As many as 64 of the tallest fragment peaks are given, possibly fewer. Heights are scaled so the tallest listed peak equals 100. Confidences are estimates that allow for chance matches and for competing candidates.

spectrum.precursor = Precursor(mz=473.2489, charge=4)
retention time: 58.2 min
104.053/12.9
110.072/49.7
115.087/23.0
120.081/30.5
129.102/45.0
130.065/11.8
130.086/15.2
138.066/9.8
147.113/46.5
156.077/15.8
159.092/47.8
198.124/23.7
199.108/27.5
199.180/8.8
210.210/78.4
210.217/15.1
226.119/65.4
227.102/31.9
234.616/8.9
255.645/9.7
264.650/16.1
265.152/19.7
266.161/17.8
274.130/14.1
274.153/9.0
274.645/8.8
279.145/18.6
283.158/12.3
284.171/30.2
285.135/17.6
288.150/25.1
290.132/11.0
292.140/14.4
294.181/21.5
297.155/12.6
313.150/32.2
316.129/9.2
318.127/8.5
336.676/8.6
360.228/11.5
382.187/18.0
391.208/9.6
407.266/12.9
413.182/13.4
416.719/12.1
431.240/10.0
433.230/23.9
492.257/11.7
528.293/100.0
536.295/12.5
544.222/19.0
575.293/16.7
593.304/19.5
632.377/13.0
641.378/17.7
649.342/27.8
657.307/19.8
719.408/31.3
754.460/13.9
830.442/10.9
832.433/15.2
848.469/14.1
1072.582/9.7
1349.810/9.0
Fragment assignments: 104.053 is immonium M; 110.072 is immonium H; 120.081 is immonium F; 129.102 is y1-H2O; 130.086 is y1-NH3; 147.113 is y1; 159.092 is immonium W; 199.108 is internal TP; 227.102 is internal PE; 264.650 is y4++; 266.161 is y2-H2O; 274.130 is b3-H2O; 284.171 is y2; 285.135 is internal FH; 288.150 is b6-H2O++; 290.132 is internal WM-CO; 292.140 is b3; 297.155 is b6++; 316.129 is internal EW; 318.127 is internal WM; 336.676 is b7-H2O++; 382.187 is internal PFH; 391.208 is b4; 413.182 is internal PEW; 431.240 is y3; 433.230 is y10+++; 492.257 is b5; 528.293 is y4; 536.295 is y8++; 544.222 is internal PEWM; 575.293 is b6-H2O; 593.304 is b6; 641.378 is y5; 649.342 is y10++; 657.307 is internal PEWML; 754.460 is y6
Sequences that fit:
1. GPHVTTPEWMLLPFHK: 99%
Modifications: none
Elemental formula: C90H132N22O21S
Calculated mass: 1888.9658 Da
Precursor mass error: +0.4 ppm
Explained intensity: 61%
From protein: Aerobic glycerol-3-phosphate dehydrogenase (glpD, P18158)
Species: Bacillus subtilis
Measured neutral mass: 1888.966 Da
Specificity: one end was not made by the enzyme
Order not fixed by the main ion series: G1-H3, P7-E8, W9-M10

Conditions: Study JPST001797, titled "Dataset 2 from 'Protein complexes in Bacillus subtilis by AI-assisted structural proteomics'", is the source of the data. Taxonomy: Bacillus subtilis subsp. subtilis str. 168. Enzyme: trypsin. Spectrometer: Q Exactive HF.